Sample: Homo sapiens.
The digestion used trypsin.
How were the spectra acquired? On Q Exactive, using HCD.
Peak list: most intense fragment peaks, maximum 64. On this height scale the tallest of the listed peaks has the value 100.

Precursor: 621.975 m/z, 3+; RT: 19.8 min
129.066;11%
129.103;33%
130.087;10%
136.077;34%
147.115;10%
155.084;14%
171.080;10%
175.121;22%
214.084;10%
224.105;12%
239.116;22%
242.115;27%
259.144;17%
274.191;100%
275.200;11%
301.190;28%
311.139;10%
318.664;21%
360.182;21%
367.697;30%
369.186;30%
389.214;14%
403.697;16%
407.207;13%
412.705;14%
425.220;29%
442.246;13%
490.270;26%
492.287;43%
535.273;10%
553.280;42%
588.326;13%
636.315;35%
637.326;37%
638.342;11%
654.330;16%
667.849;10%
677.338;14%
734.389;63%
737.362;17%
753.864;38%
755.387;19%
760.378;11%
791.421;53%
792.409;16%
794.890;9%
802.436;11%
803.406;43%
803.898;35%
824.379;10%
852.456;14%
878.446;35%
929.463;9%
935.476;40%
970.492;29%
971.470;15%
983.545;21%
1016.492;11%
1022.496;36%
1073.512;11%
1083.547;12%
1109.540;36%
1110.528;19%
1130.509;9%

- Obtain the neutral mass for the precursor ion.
  Evaluating 3 × (m/z − 1.00728) gives 1862.903 Da.

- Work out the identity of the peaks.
  175.121 is y1, 274.191 is y2, 389.214 is y3, 490.270 is y4, 637.326 is y5, 734.389 is y6, 367.697 is y6(2+), 791.421 is y7, 878.446 is y8, 935.476 is y9, 1022.496 is y10, 1109.540 is y11, 239.116 is b2, 425.220 is b4, 553.280 is b5, 654.330 is b6, 755.387 is b7, 1073.512 is b11, 1130.509 is b12, 407.207 is b4-18, 535.273 is b5-18, 636.315 is b6-18, 318.664 is b6-18(2+), 737.362 is b7-18, 369.186 is b7-18(2+), 824.379 is b8-18, 412.705 is b8-18(2+), 155.084 is internal GP, 224.105 is internal SGP-18, 242.115 is internal SGP

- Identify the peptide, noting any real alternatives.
  HTSVQTTSSGSGPFTDVR (99%)

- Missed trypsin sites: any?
  No.

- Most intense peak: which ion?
  The identity of the m/z 274.191 peak is y2: the last 2 residues (VR), charge 1+.

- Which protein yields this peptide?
  Fibronectin (FN1, P02751), residues 273 to 290.

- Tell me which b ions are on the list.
  b2, b4, b5, b6, b7, b11 and b12.